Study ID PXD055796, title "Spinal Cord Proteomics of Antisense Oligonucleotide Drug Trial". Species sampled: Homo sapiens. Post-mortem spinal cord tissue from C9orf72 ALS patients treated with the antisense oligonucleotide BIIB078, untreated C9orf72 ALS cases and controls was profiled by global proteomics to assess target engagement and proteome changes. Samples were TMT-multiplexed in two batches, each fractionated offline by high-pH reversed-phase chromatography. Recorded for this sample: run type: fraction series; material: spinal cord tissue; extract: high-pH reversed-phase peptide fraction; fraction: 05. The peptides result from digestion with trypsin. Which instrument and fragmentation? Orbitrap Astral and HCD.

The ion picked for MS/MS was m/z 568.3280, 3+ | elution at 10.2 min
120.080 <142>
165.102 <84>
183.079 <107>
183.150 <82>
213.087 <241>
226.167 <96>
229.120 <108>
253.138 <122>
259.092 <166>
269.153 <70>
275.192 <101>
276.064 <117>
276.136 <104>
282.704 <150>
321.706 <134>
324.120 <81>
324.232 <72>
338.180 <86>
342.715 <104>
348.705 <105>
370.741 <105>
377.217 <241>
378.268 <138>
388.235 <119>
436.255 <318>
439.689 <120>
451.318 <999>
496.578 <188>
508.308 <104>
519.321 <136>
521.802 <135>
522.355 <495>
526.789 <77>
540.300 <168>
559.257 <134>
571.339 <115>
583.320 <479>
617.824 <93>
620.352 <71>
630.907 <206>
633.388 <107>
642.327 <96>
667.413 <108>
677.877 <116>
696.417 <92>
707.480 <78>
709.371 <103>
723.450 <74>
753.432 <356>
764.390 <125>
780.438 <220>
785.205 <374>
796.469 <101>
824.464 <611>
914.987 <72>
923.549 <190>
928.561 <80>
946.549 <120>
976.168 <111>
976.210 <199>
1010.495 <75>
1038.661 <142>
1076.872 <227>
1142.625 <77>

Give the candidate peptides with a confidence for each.
[+304.2071]-MFLGAVEEAK[+304.2071]
Confidence in the match: 99%

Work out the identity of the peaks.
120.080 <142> [imm. F]
165.102 <84> [unknown]
183.079 <107> [unknown]
183.150 <82> [unknown]
213.087 <241> [unknown]
226.167 <96> [y1^2]
229.120 <108> [unknown]
253.138 <122> [unknown]
259.092 <166> [unknown]
269.153 <70> [unknown]
275.192 <101> [unknown]
276.064 <117> [unknown]
276.136 <104> [unknown]
282.704 <150> [unknown]
321.706 <134> [unknown]
324.120 <81> [unknown]
324.232 <72> [unknown]
338.180 <86> [unknown]
342.715 <104> [unknown]
348.705 <105> [unknown]
370.741 <105> [unknown]
377.217 <241> [unknown]
378.268 <138> [unknown]
388.235 <119> [unknown]
436.255 <318> [b1]
439.689 <120> [unknown]
451.318 <999> [y1]
496.578 <188> [unknown]
508.308 <104> [unknown]
519.321 <136> [unknown]
521.802 <135> [unknown]
522.355 <495> [y2]
526.789 <77> [unknown]
540.300 <168> [unknown]
559.257 <134> [unknown]
571.339 <115> [unknown]
583.320 <479> [b2]
617.824 <93> [unknown]
620.352 <71> [unknown]
630.907 <206> [unknown]
633.388 <107> [y3-H2O]
642.327 <96> [unknown]
667.413 <108> [unknown]
677.877 <116> [unknown]
696.417 <92> [b3]
707.480 <78> [unknown]
709.371 <103> [unknown]
723.450 <74> [unknown]
753.432 <356> [b4]
764.390 <125> [unknown]
780.438 <220> [y4]
785.205 <374> [unknown]
796.469 <101> [a5]
824.464 <611> [b5]
914.987 <72> [unknown]
923.549 <190> [b6]
928.561 <80> [unknown]
946.549 <120> [unknown]
976.168 <111> [unknown]
976.210 <199> [unknown]
1010.495 <75> [unknown]
1038.661 <142> [unknown]
1076.872 <227> [unknown]
1142.625 <77> [unknown]

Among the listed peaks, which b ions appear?
b1, b2, b3, b4, b5 and b6.

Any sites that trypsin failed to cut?
The peptide contains none.

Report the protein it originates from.
Alpha-aminoadipic semialdehyde dehydrogenase (ALDH7A1, P49419), residues 380 to 389.